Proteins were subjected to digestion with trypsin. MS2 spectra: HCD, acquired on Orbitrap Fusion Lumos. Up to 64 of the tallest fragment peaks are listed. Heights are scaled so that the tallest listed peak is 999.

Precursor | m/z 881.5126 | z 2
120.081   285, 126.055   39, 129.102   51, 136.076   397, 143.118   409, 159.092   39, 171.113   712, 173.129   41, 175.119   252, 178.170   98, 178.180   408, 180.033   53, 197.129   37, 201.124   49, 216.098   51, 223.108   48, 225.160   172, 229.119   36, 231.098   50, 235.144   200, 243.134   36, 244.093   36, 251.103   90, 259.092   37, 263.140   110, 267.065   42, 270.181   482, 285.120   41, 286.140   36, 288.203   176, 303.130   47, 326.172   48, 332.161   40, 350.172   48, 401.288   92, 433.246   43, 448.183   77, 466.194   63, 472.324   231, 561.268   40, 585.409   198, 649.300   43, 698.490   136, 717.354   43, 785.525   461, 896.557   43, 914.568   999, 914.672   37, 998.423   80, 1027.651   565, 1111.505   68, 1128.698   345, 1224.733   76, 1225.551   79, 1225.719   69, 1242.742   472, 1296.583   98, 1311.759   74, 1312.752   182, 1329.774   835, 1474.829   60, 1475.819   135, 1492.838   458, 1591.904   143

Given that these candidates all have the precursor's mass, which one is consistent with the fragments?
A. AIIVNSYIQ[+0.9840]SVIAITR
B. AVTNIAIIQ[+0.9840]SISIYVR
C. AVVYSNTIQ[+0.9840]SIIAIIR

Option C: AVVYSNTIQ[+0.9840]SIIAIIR.

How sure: 99%
Assigned peaks:
Y immonium: 136.076
a2: 143.118
b2: 171.113
internal SI-CO: 173.129
y1: 175.119
internal SI: 201.124
internal NT: 216.098
internal YS-CO: 223.108
internal VY-CO: 235.144
internal IQ[+0.9840]: 243.134
internal YS: 251.103
internal VY: 263.140
b3: 270.181
internal SNT-H2O: 285.120
y2: 288.203
internal SNT: 303.130
internal VYS-H2O: 332.161
internal VYS: 350.172
y3: 401.288
b4: 433.246
internal YSNT: 466.194
y4: 472.324
y5: 585.409
y6: 698.490
b7-H2O: 717.354
y7: 785.525
y8-H2O: 896.557
y8: 914.568
y9: 1027.651
y10: 1128.698
y11-H2O: 1224.733
y11-NH3: 1225.719
y11: 1242.742
y12-H2O: 1311.759
y12-NH3: 1312.752
y12: 1329.774
y13-NH3: 1475.819
y13: 1492.838
y14: 1591.904